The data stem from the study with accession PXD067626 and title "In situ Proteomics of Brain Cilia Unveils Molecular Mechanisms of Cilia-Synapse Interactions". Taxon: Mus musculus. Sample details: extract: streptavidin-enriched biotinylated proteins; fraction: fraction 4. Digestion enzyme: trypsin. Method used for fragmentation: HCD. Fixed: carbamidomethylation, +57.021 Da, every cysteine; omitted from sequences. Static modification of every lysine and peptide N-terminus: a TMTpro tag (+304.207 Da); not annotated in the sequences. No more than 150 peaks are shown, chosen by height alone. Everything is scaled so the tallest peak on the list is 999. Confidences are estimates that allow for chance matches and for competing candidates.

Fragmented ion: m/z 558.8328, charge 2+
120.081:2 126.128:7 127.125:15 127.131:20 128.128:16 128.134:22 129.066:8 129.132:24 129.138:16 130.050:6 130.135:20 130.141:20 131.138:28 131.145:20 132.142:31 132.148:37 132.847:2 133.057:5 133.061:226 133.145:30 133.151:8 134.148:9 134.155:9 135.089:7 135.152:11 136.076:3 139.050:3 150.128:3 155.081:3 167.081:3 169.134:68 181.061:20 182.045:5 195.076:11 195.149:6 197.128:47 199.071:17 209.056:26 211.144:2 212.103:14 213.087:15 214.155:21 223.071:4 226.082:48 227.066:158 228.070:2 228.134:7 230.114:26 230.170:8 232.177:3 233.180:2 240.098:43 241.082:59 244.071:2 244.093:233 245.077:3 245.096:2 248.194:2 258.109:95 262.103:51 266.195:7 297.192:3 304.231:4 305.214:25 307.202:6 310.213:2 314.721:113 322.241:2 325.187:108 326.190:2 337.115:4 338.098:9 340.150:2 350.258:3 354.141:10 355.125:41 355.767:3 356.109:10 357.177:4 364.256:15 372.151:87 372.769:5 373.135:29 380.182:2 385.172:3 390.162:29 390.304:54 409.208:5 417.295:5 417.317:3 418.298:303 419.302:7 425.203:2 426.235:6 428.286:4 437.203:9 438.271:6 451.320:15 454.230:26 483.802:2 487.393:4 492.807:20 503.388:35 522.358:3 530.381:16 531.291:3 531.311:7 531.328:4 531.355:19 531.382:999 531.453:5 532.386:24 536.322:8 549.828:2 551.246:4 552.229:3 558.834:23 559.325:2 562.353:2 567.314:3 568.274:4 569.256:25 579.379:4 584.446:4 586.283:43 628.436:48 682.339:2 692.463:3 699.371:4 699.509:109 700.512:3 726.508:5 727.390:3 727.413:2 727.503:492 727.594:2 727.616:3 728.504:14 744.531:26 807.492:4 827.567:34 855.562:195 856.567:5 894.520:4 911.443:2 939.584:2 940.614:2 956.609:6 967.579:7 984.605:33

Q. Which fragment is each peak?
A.
262.103: y(2) +EN
390.162: y(3) +Q
586.283: y(5) +PV
699.371: y(6) +L
418.298: b(1) +L
531.382: b(2) +L
628.436: b(3) +P
727.503: b(4) +V
855.562: b(5) +Q
984.605: b(6) +E
244.093: y(2)-H2O
245.077: y(2)-NH3
372.151: y(3)-H2O
373.135: y(3)-NH3
568.274: y(5)-H2O
569.256: y(5)-NH3
682.339: y(6)-NH3
967.579: b(6)-NH3
390.304: a(1)
503.388: a(2)
699.509: a(4)
827.567: a(5)
956.609: a(6)
549.828: precursor-H2O(2+)
558.834: precursor(2+)
169.134: PV-CO internal
197.128: PV internal
211.144: LP internal
228.134: VQ internal
230.114: QE-CO internal
240.098: QE-H2O internal
258.109: QE internal
310.213: LPV internal
325.187: PVQ internal
357.177: VQE internal
438.271: LPVQ internal
454.230: PVQE internal
305.214: cleaved tag
126.128: reporter ion
127.125: reporter ion
127.131: reporter ion
128.128: reporter ion
128.134: reporter ion
129.132: reporter ion
129.138: reporter ion
130.135: reporter ion
130.141: reporter ion
131.138: reporter ion
131.145: reporter ion
132.142: reporter ion
132.148: reporter ion
133.145: reporter ion
133.151: reporter ion
134.148: reporter ion
134.155: reporter ion
135.152: reporter ion
245.096: y(2)-H2O 13C
326.190: PVQ internal 13C
419.302: b(1) 13C
532.386: b(2) 13C
700.512: a(4) 13C
728.504: b(4) 13C
856.567: b(5) 13C

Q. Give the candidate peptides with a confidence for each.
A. {"LLPVQEN": "99%"}

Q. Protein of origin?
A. Calbindin (Calb1, P12658), residues 170 to 176; number of other genes with the same peptide: 1.

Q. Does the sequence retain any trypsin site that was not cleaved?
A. None.